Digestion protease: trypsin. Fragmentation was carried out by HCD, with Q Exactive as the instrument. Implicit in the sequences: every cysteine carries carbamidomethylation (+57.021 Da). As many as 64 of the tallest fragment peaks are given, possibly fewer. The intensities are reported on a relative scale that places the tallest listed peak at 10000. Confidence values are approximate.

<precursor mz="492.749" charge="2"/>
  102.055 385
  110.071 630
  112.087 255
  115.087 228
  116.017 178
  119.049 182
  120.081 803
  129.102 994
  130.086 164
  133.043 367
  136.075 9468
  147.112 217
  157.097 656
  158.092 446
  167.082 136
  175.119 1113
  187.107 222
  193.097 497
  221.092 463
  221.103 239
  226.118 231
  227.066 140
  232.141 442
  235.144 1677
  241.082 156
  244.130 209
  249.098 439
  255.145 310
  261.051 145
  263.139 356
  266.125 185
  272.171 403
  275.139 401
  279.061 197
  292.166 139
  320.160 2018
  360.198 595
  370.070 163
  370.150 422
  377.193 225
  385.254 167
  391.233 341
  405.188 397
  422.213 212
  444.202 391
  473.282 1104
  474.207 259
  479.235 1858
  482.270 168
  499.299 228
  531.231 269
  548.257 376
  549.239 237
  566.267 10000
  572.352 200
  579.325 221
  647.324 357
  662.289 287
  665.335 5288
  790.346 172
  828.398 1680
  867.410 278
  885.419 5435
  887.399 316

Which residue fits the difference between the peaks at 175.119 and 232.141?
The residue mass of glycine (G) is 57.021, which matches the gap of 57.022.

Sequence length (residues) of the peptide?
9 residues in total.

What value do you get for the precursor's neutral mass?
983.483 Da, calculated as (m/z − 1.00728) × 2.

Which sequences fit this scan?
VGYVSGW[Trp->Kynurenin]GR 0.90

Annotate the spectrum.
112.087: imm R-NH3, 129.102: a2, 136.075: imm Y, 157.097: b2, 158.092: y1-NH3, 175.119: y1, 187.107: internal-VS, 193.097: internal-GY-CO, 221.092: internal-GY, 226.118: internal-VSG-H2O, 232.141: y2, 235.144: internal-YV-CO, 244.130: internal-VSG, 263.139: internal-YV, 292.166: a3, 320.160: b3, 405.188: y3-NH3, 422.213: y3, 479.235: y4, 548.257: y5-H2O, 549.239: y5-NH3, 566.267: y5, 647.324: y6-H2O, 665.335: y6, 828.398: y7, 867.410: y8-H2O, 885.419: y8

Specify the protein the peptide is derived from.
Haptoglobin (HP, P00738), residues 278 to 286.

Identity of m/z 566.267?
m/z: 566.267 | Ion: y5 | Description: the last 5 residues (SGWGR), charge 1+

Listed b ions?
b2 and b3.

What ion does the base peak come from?
Peak at m/z 566.267, assigned y5: the last 5 residues (SGWGR), charge 1+.